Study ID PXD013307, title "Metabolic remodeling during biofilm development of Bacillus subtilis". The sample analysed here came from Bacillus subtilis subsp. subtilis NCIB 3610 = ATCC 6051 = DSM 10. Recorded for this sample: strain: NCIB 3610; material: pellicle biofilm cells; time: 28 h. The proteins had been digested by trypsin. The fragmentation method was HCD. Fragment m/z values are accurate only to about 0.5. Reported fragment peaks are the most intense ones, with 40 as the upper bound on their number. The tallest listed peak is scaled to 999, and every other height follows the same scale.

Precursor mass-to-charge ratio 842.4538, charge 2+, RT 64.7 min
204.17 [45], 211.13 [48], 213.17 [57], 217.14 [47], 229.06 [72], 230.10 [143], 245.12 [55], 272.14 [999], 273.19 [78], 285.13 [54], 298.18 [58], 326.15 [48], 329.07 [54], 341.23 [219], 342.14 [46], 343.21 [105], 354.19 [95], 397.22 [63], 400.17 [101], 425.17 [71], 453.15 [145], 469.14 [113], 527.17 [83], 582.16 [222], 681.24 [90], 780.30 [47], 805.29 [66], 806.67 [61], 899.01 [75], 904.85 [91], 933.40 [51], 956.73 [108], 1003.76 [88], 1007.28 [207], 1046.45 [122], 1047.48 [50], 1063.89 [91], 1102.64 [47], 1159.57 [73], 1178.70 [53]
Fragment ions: 213.17 [a2]; 272.14 [y2]; 326.15 [a3]; 354.19 [b3]; 425.17 [a4]; 453.15 [b4]; 582.16 [b5]; 681.24 [b6]; 780.30 [b7]; 1003.76 [y8]; 1102.64 [y9]
Peptide call: (-17.03)-QELVEVVEFLKDPR
Match probability: 90%
Mods: cyclisation to pyroglutamate on the N-terminus
Elemental formula: C77H122N18O24
Monoisotopic mass: 1682.8879 Da
Error: +3.0 ppm
Cleavages seen: 6 of 13
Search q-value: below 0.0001
From protein: ATP-dependent zinc metalloprotease FtsH (ftsH, P37476)
Residues: 171-184
Species: Bacillus subtilis
Precursor neutral mass: 1682.893 Da
Order taken from the database: Q1-L3, E8-D12, P13-R14